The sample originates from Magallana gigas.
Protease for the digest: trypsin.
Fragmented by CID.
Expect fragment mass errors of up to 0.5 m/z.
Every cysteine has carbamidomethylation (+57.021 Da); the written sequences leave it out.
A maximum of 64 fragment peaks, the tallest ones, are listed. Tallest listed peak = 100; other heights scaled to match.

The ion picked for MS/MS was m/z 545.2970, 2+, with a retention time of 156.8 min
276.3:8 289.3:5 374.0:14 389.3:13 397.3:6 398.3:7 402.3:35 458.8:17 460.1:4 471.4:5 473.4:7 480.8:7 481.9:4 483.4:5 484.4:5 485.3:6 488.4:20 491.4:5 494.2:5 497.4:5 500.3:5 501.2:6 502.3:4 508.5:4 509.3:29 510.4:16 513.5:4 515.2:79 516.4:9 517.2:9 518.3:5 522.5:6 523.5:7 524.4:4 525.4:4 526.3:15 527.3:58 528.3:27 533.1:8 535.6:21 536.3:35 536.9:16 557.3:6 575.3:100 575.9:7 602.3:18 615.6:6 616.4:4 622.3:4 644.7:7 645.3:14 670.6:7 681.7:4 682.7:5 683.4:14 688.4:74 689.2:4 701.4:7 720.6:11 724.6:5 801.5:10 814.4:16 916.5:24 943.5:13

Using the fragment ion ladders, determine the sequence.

For precursor m/z 545.2970 and charge 2+: neutral mass 1088.579 Da.

The y ions, taken from the C-terminus, build up from water plus a proton (19.018):
y2 276.3: +257.3 = a gap that may be A + W, or C(+57.02) + P, or E + K/Q, or R + T (this step gives no order)
y3 389.3: +113.0 = L/I
y4 488.4: +99.1 = V
y5 575.3: +86.9 = S
y6 688.4: +113.1 = L/I
y7 801.5: +113.1 = L/I
y8 916.5: +115.0 = D
The gap from the last y ion to the whole peptide (MH+) is 173.1, which corresponds to a gap of unknown composition

Reading the b ions from the N-terminus, with a proton (1.007) as the start:
b ion 402.3: +401.3 = a gap of unknown composition
b ion 515.2: +112.9 = L/I
b ion 602.3: +87.1 = S
b ion 701.4: +99.1 = V
b ion 814.4: +113.0 = L/I
b ion 943.5: +129.1 = E
End of the b ladder to MH+ - H2O: 128.1 = K/Q

From these steps alone: <173.1>DLLSVLE(K/Q). Read L as L or I.

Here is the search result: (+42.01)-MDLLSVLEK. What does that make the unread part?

173.1 = (+42.01)-M (calculated 173.051)
Its calculated mass is 1088.579 Da, and the precursor gives 1088.579.

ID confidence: very strong, 99%
Peak assignments:
  276.3 y2
  374.0 a3
  389.3 y3
  402.3 b3
  458.8 y8++
  488.4 y4
  515.2 b4
  516.4 b4 13C
  536.3 precursor-H2O++
  557.3 y5-H2O
  575.3 y5
  602.3 b5
  683.4 b6-H2O
  688.4 y6
  701.4 b6
  801.5 y7
  814.4 b7
  916.5 y8
  943.5 b8